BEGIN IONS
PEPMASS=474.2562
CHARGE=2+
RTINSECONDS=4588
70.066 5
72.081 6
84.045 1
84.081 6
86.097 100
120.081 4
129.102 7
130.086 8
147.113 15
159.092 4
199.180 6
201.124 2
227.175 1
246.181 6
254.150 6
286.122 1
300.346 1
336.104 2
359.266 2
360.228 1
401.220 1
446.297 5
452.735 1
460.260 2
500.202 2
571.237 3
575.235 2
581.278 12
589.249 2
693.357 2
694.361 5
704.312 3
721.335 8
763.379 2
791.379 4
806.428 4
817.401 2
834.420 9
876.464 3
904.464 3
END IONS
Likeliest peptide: ALNEHHVK
Assignment confidence: likely
Measured neutral mass: 946.498 Da
Ion assignments:
  147.11 y1
  246.18 y2
  763.38 y6
  876.46 y7
  129.10 y1-H2O
  130.09 y1-NH3
  72.08 immonium V
  84.05 immonium E-H2O
  84.08 immonium K-NH3
  86.10 immonium L/I

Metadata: The analysed material came from Mus musculus. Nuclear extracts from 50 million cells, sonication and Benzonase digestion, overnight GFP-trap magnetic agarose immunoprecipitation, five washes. Experimental condition: material: nuclear extract; extract: GFP-trap immunoprecipitate. The peptides result from digestion with trypsin. Spectra from Q Exactive HF-X, fragmentation method HCD.